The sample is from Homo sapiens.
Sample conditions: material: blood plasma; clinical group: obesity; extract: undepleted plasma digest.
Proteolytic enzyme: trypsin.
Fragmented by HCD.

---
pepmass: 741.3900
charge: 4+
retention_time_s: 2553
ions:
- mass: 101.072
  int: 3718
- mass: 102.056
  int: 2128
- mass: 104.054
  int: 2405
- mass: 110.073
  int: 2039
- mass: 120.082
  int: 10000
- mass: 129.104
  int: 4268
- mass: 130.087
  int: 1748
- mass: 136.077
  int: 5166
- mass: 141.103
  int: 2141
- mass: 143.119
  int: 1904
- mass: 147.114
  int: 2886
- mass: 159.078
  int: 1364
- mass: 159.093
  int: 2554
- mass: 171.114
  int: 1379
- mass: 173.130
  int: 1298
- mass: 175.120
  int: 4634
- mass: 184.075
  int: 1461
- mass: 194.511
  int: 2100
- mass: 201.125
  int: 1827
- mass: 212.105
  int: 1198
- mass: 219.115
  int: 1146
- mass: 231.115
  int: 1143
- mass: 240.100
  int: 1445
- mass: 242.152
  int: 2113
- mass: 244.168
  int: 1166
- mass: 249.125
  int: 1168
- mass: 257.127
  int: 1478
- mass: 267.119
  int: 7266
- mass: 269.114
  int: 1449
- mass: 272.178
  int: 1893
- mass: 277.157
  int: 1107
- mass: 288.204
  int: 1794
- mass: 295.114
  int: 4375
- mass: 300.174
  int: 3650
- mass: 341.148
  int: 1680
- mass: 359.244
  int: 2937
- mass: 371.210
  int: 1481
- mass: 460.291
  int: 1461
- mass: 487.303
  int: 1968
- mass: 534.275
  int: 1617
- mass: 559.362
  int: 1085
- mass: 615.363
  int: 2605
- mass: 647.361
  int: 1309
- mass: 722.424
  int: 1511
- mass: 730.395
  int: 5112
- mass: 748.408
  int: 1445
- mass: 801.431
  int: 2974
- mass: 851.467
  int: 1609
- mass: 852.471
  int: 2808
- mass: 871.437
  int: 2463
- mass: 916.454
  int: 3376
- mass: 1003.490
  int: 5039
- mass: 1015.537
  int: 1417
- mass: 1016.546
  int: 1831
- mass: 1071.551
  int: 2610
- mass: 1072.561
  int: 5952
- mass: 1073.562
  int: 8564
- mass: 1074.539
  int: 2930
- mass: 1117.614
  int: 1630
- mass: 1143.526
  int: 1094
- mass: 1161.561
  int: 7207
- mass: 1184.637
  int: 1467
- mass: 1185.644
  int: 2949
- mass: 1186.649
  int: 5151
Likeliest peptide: LWAYLTIQQLLEQ[+0.9840]TVSASDADQQALR
Confidence: 80%
Next best: LWAYLTIQQLLEQTVSASDADQQALR with an M+1 precursor (5%); LWAYLTIQQ[+0.9840]LLEQTVSASDADQQALR (5%); LWAYLTIQ[+0.9840]QLLEQTVSASDADQQALR (5%)
Taxon: Homo sapiens
Neutral mass: 2961.531 Da
Interpreted peaks for the first candidate:
175.12,y1
288.20,y2
359.24,y3
487.30,y4
615.36,y5
730.40,y6
801.43,y7
916.45,y8
1003.49,y9
1161.56,y11
300.17,b2
371.21,b3
534.28,b4
647.36,b5
748.41,b6
1117.61,b9
272.18,a2
101.07,immonium Q
102.06,immonium E
136.08,immonium Y
159.09,immonium W